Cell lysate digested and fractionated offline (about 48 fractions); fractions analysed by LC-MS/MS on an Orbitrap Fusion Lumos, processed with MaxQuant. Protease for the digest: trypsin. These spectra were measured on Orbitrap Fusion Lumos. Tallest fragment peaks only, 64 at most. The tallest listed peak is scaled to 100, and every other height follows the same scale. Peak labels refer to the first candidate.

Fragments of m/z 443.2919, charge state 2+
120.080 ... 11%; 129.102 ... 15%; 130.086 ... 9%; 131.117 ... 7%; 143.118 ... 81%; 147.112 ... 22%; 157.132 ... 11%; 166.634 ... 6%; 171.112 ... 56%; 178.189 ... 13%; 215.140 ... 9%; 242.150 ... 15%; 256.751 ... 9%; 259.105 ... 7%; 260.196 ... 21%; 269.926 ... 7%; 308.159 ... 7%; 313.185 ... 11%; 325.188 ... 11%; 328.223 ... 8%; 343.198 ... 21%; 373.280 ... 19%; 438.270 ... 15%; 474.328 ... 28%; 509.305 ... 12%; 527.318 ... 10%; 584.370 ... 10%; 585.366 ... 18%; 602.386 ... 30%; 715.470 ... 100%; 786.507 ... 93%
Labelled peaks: y1 (147.112), y2 (260.196), y3 (373.280), y4 (474.328), y5 (602.386), y6 (715.470), y7 (786.507), b2 (171.112), y1-H2O (129.102), y1-NH3 (130.086), y5-H2O (584.370), a2 (143.118), int(TL) (215.140), int(LQ) (242.150), int(ALQ) (313.185), int(LQT-H2O) (325.188), int(TLL) (328.223), int(LQT) (343.198)
Interpretation: VALQTLLK 99%
Modifications: none
Precursor error: -0.3 ppm
Explained intensity: 81%
Bond coverage: 7 of 7
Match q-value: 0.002
Neutral mass: 884.569 Da